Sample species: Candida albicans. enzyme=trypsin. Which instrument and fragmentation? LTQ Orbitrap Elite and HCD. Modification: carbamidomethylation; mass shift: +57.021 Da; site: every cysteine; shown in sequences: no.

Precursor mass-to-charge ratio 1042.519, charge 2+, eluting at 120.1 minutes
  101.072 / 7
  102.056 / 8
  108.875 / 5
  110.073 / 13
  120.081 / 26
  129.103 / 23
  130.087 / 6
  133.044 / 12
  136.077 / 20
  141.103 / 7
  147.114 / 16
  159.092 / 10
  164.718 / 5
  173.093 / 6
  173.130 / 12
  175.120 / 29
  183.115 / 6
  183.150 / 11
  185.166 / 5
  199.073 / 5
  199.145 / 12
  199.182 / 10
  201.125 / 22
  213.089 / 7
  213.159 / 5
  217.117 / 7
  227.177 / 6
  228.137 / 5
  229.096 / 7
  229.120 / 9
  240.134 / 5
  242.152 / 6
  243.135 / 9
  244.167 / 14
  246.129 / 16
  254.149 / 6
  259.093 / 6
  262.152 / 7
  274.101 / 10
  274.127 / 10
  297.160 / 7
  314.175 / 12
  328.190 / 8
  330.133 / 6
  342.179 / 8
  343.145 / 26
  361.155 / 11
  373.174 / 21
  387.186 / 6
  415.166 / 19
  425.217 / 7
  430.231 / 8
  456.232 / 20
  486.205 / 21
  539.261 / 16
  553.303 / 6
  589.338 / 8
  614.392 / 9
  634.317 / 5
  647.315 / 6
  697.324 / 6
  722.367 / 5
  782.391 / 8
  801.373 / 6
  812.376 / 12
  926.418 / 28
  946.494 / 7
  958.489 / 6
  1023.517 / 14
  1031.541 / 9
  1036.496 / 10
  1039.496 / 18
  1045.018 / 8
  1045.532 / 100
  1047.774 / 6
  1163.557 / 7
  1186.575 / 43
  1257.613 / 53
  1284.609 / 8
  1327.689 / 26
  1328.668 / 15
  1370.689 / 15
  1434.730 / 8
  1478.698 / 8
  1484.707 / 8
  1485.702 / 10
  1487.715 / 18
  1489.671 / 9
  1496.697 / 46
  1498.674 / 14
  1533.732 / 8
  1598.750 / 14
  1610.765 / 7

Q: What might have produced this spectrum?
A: VTGDINNLAFINCINYSR
Estimated probability: 99%
Alternative assignments: none

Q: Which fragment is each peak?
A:
175.120: y1 +R
262.152: y2 +S
425.217: y3 +Y
539.261: y4 +N
812.376: y6 +CI
926.418: y7 +N
1039.496: y8 +I
1186.575: y9 +F
1257.613: y10 +A
1370.689: y11 +L
201.125: b2 +VT
373.174: b4 +GD
1045.532: b10
183.115: b2-H2O
240.134: b3-H2O
697.324: b7-NH3
173.130: a2
342.179: internal INN
120.081: immonium F
133.044: immonium C(cam)
136.077: immonium Y

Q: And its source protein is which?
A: Nucleoporin (CAALFM_CR00230WA, A0A1D8PRM4), residues 178 to 195.

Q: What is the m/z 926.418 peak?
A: The ion at m/z 926.418 is y7, corresponding to the last 7 residues (NCINYSR), charge 1+.

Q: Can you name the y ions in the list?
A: y1, y2, y3, y4, y6, y7, y8, y9, y10 and y11.

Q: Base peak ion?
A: m/z 1045.532 is identified as b10, representing the first 10 residues (VTGDINNLAF), charge 1+.